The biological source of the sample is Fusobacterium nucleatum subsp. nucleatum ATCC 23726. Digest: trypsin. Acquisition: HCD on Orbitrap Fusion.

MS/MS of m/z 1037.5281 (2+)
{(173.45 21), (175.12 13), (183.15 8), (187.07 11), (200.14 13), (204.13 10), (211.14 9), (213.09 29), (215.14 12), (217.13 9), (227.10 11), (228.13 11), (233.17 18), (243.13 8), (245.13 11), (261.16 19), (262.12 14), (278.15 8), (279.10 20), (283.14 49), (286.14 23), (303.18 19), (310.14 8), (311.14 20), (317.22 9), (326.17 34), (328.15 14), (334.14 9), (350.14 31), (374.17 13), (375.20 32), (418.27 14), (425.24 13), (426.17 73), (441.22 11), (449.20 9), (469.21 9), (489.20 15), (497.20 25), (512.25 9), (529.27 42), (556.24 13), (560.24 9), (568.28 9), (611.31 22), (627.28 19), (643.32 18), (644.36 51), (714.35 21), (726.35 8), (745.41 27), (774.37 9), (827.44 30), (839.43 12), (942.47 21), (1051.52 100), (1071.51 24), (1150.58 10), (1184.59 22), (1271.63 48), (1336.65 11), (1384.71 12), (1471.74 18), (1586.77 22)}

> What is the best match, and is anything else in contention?
IFNIDSLSLEDIANPEQR
Confidence: 99%
Also possible: nothing close

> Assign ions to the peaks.
175.12 y1, 233.17 a2, 261.16 b2, 303.18 y2, 375.20 b3, 469.21 internal-NPEQ, 512.25 y4-NH3, 529.27 y4, 643.32 y5, 714.35 y6, 827.44 y7, 942.47 y8, 1071.51 y9, 1184.59 y10, 1271.63 y11, 1384.71 y12, 1471.74 y13, 1586.77 y14

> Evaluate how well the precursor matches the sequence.
The theoretical m/z is 1037.5262, which gives an error of +1.8 ppm.

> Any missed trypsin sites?
None were missed.

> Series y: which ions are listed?
y1, y2, y4, y5, y6, y7, y8, y9, y10, y11, y12, y13 and y14.